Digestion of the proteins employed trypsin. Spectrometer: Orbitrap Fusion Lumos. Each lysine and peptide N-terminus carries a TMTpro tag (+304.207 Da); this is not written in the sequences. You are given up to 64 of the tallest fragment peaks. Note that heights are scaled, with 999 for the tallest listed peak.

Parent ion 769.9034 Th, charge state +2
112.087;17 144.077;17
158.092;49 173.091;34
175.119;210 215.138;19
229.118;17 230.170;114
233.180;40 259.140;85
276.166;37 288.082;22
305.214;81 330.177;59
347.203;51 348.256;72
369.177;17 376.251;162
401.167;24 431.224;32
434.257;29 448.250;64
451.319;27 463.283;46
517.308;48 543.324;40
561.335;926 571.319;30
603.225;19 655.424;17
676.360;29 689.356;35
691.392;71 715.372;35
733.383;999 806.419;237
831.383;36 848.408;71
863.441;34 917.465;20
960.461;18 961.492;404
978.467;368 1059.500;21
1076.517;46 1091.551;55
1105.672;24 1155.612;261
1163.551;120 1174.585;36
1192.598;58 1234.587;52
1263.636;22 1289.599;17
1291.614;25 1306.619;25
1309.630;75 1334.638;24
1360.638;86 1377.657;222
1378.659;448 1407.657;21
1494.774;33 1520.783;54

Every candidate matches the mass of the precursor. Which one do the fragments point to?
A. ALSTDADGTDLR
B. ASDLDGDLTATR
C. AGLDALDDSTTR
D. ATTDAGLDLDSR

Best fit: B
The number of matched b and y ions is 3 for A, 20 for B, 5 for C and 3 for D.

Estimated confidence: 99%
Peaks accounted for:
175.119 y1
276.166 y2
347.203 y3
448.250 y4
561.335 y5
676.360 y6
733.383 y7
848.408 y8
961.492 y9
1076.517 y10
1163.551 y11
376.251 b1
463.283 b2
691.392 b4
806.419 b5
863.441 b6
978.467 b7
1091.551 b8
1192.598 b9
1263.636 b10
158.092 y1-NH3
259.140 y2-NH3
330.177 y3-NH3
431.224 y4-NH3
543.324 y5-H2O
715.372 y7-H2O
831.383 y8-NH3
1059.500 y10-NH3
960.461 b7-H2O
1174.585 b9-H2O
348.256 a1
173.091 internal-TA
215.138 internal-LT
229.118 internal-DL
288.082 internal-DGD
401.167 internal-DLDG
112.087 imm. R-NH3
305.214 tag ion